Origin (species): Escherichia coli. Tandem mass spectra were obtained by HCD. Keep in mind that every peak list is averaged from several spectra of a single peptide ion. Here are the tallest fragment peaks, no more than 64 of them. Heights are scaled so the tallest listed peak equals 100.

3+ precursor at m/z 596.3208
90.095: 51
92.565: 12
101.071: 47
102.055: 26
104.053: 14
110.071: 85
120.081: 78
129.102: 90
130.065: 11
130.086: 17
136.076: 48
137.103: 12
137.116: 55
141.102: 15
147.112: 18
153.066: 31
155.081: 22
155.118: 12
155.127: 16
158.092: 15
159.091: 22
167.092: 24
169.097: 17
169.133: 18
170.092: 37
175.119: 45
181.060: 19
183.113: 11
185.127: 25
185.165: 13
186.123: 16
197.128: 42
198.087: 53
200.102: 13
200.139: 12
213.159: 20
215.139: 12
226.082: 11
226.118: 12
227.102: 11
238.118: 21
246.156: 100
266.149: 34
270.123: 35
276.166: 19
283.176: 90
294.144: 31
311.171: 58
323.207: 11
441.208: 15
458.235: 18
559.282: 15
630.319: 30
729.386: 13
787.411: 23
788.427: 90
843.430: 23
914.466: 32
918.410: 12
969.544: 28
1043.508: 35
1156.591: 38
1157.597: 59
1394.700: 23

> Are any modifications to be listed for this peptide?
Reportable modification: yes; oxidation on M3.

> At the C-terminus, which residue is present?
Residue: arginine (R).

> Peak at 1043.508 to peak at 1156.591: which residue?
Observed difference: 113.083. Matching residue: leucine or isoleucine (L/I). Residue mass: 113.084.

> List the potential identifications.
1. KKM[Oxidation]NIIEANVATPDAR, very strong, 99%

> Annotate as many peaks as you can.
Imm-E 102.055, Imm-M 104.053, b2 2+ 129.102, y1-NH3 158.092, y1 175.119, y2 246.156, y4-NH3 441.208, y4 458.235, y5 559.282, y6 630.319, y7 729.386, y8 843.430, y9 914.466, y10 1043.508, y11 1156.591

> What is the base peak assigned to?
The peak at m/z 246.156 is assigned to y2, which represents the last 2 residues (AR), charge 1+.

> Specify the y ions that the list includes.
y1, y2, y4, y5, y6, y7, y8, y9, y10 and y11.